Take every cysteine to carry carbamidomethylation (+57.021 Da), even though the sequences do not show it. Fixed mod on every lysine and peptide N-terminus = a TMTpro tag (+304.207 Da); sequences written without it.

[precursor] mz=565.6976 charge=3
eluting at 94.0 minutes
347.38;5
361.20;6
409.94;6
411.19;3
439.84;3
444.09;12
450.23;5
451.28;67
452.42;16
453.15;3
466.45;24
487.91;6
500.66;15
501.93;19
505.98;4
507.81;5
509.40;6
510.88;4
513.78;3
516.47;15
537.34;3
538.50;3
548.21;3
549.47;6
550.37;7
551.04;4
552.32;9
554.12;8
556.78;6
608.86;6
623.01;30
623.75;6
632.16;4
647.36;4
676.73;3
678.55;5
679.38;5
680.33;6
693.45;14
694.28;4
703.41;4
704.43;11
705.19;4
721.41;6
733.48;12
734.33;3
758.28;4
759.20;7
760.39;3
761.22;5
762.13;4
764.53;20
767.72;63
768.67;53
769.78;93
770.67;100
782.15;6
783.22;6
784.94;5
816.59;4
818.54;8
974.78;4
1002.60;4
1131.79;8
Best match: RFIPLAELK - 99%
PTMs: only the fixed ones; Chemical formula: C68[13C]14H137N15[15N]4O18; Theoretical neutral mass: 1694.0740 Da; Error: -1.8 ppm; Matched intensity: 30%; Taxon: Homo sapiens; Residues the ladder does not order: R1-I3
Fragment assignments:
* 451.28 = y1+
* 623.01 = b8++
* 466.45 = b5++
* 764.53 = y4+
* 501.93 = b6++
* 452.42 = y1+ M+1
* 693.45 = y3+
* 704.43 = b3-NH3+
* 818.54 = b4+
* 1131.79 = b7+
* 721.41 = b3+
* 487.91 = y6++
* 409.94 = b4++
* 1002.60 = b6+
* 694.28 = y3+ M+1

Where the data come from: The sample comes from Homo sapiens. Conditions of this sample: strain: HEK293T; material: cell lysate, soluble fraction after heating; treatment: thermal gradient 42-62 °C (PISA); fraction: 3. The digesting enzyme was trypsin. For these measurements the instrument was Orbitrap Eclipse and fragmentation was done by CID. MS2 resolution: low (0.5 m/z tolerance).